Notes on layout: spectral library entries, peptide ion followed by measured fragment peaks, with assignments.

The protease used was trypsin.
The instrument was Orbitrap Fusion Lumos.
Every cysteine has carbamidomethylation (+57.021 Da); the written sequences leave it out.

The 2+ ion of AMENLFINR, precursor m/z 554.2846
102.055 3 imm E
104.053 6 imm M
120.081 4 imm F
127.087 57
175.090 64 a(2)
175.116 11 y(1)
203.085 25 b(2)
226.082 6 internal EN-18
228.134 3 internal NL
233.095 4 internal ME-28
244.092 8 internal EN
261.090 7 internal ME
272.134 8 y(2)-17
289.161 19 y(2)
332.127 6 b(3)
339.166 6 internal ENL-18
357.176 5 internal ENL
375.133 5 internal MEN
375.198 3
385.220 3 y(3)-17
401.147 3
402.245 33 y(3)
429.143 3 b(4)-17
441.213 3
446.172 4 b(4)
459.222 3
514.230 4
532.290 3 y(4)-17
549.314 85 y(4)
559.243 4
662.398 33 y(5)
759.418 7 y(6)-17
776.440 68 y(6)
839.390 4
887.472 9 y(7)-18
888.459 20 y(7)-17
905.482 100 y(7)
916.454 6
1036.515 3 y(8)
1047.494 4
How sure: near certain

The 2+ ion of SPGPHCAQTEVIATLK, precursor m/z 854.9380
129.102 17 y(1)-18
130.086 15 y(1)-17
147.113 29 y(1)
157.097 8 a(2)
235.119 10 internal PH
260.196 26 y(2)
268.163 13
361.243 27 y(3)
432.281 25 y(4)
458.214 11 b(5)-18
545.364 12 y(5)
636.257 6 b(6)
707.286 6 b(7)
835.350 12 b(8)
874.530 6 y(8)
881.353 8
918.384 14 b(9)-18
936.398 12 b(9)
978.411 12
980.420 12
1047.429 39 b(10)-18
1065.440 99 b(10)
1073.623 12 y(10)
1077.478 15
1136.519 14 a(11)
1146.494 20 b(11)-18
1164.509 100 b(11)
1166.502 8
1233.659 6 y(11)
1234.646 11
1277.592 7 b(12)
1277.608 7
1278.582 8
1348.634 9 b(13)
1370.709 21 y(12)
1467.764 11 y(13)
1524.780 21 y(14)
1621.828 17 y(15)
1690.865 16
1708.870 59 precursor
How sure: near certain